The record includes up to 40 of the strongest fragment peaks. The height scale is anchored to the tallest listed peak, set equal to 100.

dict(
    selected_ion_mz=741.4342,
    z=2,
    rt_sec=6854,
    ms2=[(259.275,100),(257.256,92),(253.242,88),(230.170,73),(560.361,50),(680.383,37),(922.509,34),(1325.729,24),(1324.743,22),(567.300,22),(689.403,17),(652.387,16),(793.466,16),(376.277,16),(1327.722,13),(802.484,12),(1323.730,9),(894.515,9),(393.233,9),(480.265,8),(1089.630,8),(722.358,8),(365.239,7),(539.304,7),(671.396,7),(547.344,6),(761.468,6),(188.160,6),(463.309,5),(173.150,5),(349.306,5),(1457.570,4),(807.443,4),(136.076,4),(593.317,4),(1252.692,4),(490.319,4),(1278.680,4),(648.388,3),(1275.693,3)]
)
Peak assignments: y1 376.28; y2 463.31; y3 560.36; y4 689.40; y5 802.48; y8 1089.63; b1 393.23; b2 480.27; b3 567.30; b4 680.38; b5 793.47; b6 922.51; y4-18 671.40; a1 365.24; a3 539.30; a4 652.39; a6 894.52; Y immonium 136.08; cleaved tag 230.17
Candidate: [+229.1629]-YSSLIEPSK[+229.1629] (confidence 99%)
Mods: a TMT 6/10/11-plex tag on the N-terminus and a TMT 6/10/11-plex tag on K9; Calculated monoisotopic mass: 1480.8543 Da; Precursor mass error: -0.3 ppm; Bond coverage: 8 of 8; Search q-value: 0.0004; Protein match: Spectrin beta (MGAL_10B013997, A0A8B6ERW8); Organism: Mytilus galloprovincialis; Measured neutral mass: 1480.854 Da; Residues whose order the peaks leave open: none

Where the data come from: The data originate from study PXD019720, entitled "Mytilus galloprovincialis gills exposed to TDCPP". The sample analysed here came from Mytilus galloprovincialis. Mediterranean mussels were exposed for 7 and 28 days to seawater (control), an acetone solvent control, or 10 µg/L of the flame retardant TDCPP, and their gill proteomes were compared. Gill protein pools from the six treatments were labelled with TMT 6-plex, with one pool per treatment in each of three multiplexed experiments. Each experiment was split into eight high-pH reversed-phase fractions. Conditions of this sample: run type: fraction series; material: gills; mixed conditions: control, solvent control (acetone) and TDCPP 10 µg/L at 7 and 28 days; extract: high pH reversed-phase peptide fraction; fraction: fraction 5. For digestion, trypsin was used. The instrument in this experiment was LTQ Orbitrap Elite.